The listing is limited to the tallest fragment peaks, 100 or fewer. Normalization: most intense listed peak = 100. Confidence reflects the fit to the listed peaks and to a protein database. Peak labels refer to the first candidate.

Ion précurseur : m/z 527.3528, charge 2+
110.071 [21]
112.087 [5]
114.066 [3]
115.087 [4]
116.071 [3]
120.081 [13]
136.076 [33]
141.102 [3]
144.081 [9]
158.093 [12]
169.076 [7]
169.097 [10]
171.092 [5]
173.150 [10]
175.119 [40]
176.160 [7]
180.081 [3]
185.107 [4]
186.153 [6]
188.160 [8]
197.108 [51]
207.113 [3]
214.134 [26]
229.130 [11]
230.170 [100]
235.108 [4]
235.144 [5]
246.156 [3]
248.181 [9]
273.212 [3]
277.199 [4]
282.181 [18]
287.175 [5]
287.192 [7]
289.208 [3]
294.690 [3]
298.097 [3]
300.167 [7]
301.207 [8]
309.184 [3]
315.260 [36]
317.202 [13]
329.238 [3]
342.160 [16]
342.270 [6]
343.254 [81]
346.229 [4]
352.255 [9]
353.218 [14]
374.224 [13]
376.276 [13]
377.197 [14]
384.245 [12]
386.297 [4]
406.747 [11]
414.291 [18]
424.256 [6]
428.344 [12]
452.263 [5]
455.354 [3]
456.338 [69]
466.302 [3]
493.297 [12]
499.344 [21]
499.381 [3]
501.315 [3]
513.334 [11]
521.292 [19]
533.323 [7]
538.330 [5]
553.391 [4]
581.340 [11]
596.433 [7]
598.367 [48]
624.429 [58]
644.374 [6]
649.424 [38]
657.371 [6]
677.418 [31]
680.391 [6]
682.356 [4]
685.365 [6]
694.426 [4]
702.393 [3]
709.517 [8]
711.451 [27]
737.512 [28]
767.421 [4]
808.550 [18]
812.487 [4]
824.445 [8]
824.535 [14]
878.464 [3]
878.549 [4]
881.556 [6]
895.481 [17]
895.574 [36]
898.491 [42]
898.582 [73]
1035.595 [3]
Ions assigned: 112.087 = Imm-R-NH3 | 158.093 = y1-NH3 | 175.119 = y1 | 229.130 = y2-NH3 | 230.170 = intact tag | 246.156 = y2 | 282.181 = int(LPA) | 300.167 = y3-NH3 | 315.260 = a1 | 343.254 = b1 | 353.218 = int(PALA) | 424.256 = int(PALAA) | 428.344 = a2 | 456.338 = b2 | 501.315 = y5 | 553.391 = b3 | 581.340 = y6-NH3 | 596.433 = a4 | 598.367 = y6 | 624.429 = b4 | 694.426 = y7-NH3 | 709.517 = a5 | 711.451 = y7 | 737.512 = b5 | 808.550 = b6
Peptide matches: {"(tmt)-LLPALAAR": 0.99}
Mods: a TMT 6/10/11-plex tag on the N-terminus; Elemental formula: C46[13C]4H89N12[15N]O11; Monoisotopic mass: 1052.6909 Da; Precursor mass error: +0.1 ppm; Explained intensity: 43%; Bonds covered: 7 of 7; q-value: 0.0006; Measured neutral mass: 1052.691 Da

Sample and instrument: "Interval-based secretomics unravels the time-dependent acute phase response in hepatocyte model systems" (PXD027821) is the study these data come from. Organism of origin: Homo sapiens. Recorded for this sample: material: secretome (cell culture supernatant). Digestion: trypsin. Analysis was carried out on Q Exactive.